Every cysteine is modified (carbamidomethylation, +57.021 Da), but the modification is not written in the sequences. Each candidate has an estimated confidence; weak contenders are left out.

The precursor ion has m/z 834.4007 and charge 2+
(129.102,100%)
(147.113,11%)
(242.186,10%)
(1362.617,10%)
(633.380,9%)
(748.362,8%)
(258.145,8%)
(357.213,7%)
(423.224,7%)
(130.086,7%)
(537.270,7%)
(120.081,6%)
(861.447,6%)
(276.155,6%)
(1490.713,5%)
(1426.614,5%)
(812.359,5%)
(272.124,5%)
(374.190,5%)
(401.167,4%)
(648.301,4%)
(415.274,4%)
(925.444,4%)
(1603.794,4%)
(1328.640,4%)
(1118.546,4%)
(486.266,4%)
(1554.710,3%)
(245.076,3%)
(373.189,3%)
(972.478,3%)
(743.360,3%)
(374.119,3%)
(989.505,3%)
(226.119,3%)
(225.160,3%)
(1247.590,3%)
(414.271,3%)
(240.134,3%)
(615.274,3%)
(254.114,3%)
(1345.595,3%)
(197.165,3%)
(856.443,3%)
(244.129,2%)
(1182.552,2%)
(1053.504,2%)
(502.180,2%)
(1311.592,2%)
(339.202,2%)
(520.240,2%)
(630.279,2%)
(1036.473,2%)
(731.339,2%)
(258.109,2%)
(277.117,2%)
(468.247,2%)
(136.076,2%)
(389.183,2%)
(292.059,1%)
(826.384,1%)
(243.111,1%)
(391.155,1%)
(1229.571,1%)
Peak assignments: {"147.113": "y1", "276.155": "y2", "423.224": "y3", "537.270": "y4", "812.359": "y6", "925.444": "y7", "1053.504": "y8", "1182.552": "y9", "1311.592": "y10", "1426.614": "y11", "1554.710": "y12", "242.186": "b2", "357.213": "b3", "743.360": "b6", "856.443": "b7", "129.102": "y1-H2O", "130.086": "y1-NH3", "258.145": "y2-H2O", "520.240": "y4-NH3", "648.301": "y5-NH3", "748.362": "y6-CH4SO", "861.447": "y7-CH4SO", "989.505": "y8-CH4SO", "1036.473": "y8-NH3", "1118.546": "y9-CH4SO", "1247.590": "y10-CH4SO", "1362.617": "y11-CH4SO", "1490.713": "y12-CH4SO", "225.160": "b2-NH3", "339.202": "b3-H2O", "468.247": "b4-H2O", "374.119": "internal-DEE", "389.183": "internal-QLM[+15.9949]", "502.180": "internal-DEEQ", "120.081": "immonium F"}
Proposed peptide: LKDEEQLM[+15.9949]QNFEK (99%)
Monoisotopic mass: 1666.7872 Da; Precursor mass error: -0.2 ppm; Intensity explained: 75%; Cleavages seen: 11 of 12; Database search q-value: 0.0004; Stretches of unproven order: M8-Q9

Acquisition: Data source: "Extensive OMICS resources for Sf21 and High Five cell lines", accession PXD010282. The study covers Spodoptera frugiperda and Trichoplusia ni. Sample conditions: strain: Sf21; material: cells; extract: tryptic peptides, high pH reversed-phase prefractionated; method: MaxQuant Andromeda peak list, HCD FTMS. Protease: trypsin. The software merged each recognised isotope cluster into one peak at charge 1.